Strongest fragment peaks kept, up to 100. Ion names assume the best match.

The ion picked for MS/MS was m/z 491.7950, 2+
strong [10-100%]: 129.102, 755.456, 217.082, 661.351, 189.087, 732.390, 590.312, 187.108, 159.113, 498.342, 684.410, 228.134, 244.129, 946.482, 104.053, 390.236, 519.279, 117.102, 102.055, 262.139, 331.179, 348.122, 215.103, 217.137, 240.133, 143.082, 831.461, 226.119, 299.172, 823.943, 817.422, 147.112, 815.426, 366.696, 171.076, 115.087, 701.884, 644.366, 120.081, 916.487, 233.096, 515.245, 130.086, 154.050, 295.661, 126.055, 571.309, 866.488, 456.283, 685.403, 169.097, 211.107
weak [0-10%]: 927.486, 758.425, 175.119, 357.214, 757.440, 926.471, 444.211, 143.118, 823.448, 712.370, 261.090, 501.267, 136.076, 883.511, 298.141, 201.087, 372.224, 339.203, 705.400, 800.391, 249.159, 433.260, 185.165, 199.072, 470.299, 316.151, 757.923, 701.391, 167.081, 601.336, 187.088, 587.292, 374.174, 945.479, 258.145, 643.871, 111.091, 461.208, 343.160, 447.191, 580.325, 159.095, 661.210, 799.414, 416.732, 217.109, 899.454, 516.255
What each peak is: y1 175.119, y4 498.342, y5 684.410, y6 755.456, y7 883.511, b2 228.134, b3 299.172, y7-NH3 866.488, b2-NH3 211.107
Proposed peptides: {"VQAWPLIR": "90%"}
Mods: none
Share of listed intensity explained: 14%
Likely also present: VSEMIDKLVDVAAAEKDK, charge 4, m/z 491.01; its peaks: y1 147.112, b2 187.108, y2 262.139, b3 316.151, y3 390.236, b4 447.191, y4 519.279, y5 590.312, y6 661.351, y7 732.390, y8 831.461, y9 946.482

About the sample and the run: The proteins underwent trypsin digestion. Measured on Orbitrap Exploris 480 (HCD).